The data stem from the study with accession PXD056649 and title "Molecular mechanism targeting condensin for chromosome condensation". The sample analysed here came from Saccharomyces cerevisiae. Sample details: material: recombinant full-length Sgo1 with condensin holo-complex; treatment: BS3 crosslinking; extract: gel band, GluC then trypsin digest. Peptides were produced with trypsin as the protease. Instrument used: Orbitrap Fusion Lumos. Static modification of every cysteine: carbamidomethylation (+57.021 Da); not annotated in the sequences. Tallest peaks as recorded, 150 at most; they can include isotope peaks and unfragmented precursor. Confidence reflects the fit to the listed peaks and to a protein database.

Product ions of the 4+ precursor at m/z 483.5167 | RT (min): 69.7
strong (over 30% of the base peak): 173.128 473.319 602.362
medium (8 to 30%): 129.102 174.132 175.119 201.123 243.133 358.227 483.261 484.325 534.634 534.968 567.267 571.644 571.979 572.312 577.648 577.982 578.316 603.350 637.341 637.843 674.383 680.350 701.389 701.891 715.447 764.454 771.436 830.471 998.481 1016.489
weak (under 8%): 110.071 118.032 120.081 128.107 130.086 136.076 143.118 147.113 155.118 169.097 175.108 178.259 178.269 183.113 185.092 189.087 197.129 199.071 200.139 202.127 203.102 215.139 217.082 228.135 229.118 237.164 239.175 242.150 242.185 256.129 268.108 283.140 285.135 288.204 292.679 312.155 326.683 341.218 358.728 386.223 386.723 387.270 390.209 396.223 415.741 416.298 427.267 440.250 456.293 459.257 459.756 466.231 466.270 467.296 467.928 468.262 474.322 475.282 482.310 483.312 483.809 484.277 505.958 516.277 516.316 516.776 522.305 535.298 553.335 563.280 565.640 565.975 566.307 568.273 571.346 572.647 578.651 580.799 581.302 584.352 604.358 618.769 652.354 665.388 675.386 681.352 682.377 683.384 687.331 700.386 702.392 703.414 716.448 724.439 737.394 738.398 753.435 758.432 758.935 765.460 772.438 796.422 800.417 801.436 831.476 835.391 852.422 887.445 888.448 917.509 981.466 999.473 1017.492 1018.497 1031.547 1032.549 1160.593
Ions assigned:
ion	m/z
y1	175.119
y2	288.204
y3	416.298
y4	473.319
y4(2+)	237.164
y5	602.362
y6	715.447
y6(2+)	358.227
y7	830.471
y7(2+)	415.741
y8	917.509
y8(2+)	459.257
y9	1031.547
y9(2+)	516.277
y10	1160.593
y10(2+)	580.799
y11(2+)	637.341
y12(2+)	701.389
y12(3+)	467.928
y14(3+)	534.634
y15(3+)	577.648
b2	201.123
y3-NH3(2+)	200.139
y4-NH3	456.293
y5-H2O	584.352
y5-H2O(2+)	292.679
b2-H2O	183.113
b3-H2O	312.155
a2	173.128
int ES-CO	189.087
int ES-H2O	199.071
int IE-CO	215.139
int ES	217.082
int DL	229.118
int LK	242.185
int IE	243.133
a2 isotope	174.132
b2 isotope	202.127
y6(2+) isotope	358.728
y8(2+) isotope	459.756
y12(3+) isotope	468.262
y4 isotope	474.322
y9(2+) isotope	516.776
y14(3+) isotope	534.968
y14(3+) 2nd isotope	535.298
y15(3+) isotope	577.982
y15(3+) 2nd isotope	578.316
y15(3+) 3rd isotope	578.651
y10(2+) isotope	581.302
y11(2+) isotope	637.843
y12(2+) isotope	701.891
y12(2+) 2nd isotope	702.392
y6 isotope	716.448
y7 isotope	831.476
y9 isotope	1032.549
Proposed peptide: SIESLKLENSDLEGKIR (very strong)
Theoretical neutral mass: 1930.0371 Da
Mass error: +0.3 ppm
Share of listed intensity explained: 49%
Neutral mass: 1930.038 Da
Stretches of unproven order: S1-I2, S4-L5